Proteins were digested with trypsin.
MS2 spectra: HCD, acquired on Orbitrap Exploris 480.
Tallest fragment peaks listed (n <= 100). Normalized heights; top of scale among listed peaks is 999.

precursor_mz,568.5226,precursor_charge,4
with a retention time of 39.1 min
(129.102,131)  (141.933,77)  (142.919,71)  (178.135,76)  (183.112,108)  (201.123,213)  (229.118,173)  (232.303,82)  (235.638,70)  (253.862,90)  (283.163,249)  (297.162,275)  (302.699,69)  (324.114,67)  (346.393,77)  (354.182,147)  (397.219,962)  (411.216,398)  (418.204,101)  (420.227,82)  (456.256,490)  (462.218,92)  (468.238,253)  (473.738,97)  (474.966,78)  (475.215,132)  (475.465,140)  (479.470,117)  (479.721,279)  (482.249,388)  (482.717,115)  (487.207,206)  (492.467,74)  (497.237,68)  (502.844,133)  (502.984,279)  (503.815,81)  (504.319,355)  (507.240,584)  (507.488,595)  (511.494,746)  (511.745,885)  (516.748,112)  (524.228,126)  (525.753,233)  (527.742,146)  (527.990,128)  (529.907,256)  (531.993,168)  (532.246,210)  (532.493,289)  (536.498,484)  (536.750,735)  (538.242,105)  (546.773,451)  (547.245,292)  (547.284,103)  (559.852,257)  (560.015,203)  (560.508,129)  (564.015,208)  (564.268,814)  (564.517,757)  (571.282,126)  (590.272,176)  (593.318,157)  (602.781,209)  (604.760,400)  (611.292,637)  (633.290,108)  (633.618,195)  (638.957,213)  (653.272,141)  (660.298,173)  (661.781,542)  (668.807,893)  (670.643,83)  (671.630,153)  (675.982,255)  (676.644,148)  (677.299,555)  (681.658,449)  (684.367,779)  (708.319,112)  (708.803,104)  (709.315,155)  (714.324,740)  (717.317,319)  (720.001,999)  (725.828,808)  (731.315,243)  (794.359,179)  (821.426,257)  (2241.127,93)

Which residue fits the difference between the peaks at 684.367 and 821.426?
That is a gap of 137.059, so it matches histidine (H) (residue mass 137.059).

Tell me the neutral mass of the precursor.
In daltons, 2270.061, from (m/z − 1.00728) × 4.

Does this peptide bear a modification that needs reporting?
Yes (carbamidomethylation on C13).

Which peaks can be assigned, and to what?
y7^2 482.249, y8^2 +E 546.773, y9^2 +E 611.292, y10^2 +D 668.807, y11^2 +N 725.828, y12^2 +H 794.359, y12^3 529.907, y16^3 681.658, y16^4 511.494, y17^3 +D 720.001, b2 +LD 229.118, b4 +AR 456.256, b6 +ID 684.367, b7 +H 821.426, b7^2 411.216, b8^2 +N 468.238, b9^2 +D 525.753, b10^2 +E 590.272, y1-H2O 129.102, y7-NH3^2 473.738, y9-NH3^2 602.781, y10-NH3^2 660.298, y11-NH3^2 717.317, b9-H2O^2 516.748, a2 201.123, precursor-H2O^4 564.015, precursor-NH3^4 564.268, y16^4 M+1 511.745, precursor-NH3^4 M+1 564.517

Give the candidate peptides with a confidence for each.
- LDARIDHNDEESC[Carbamidomethyl]WRARK	confident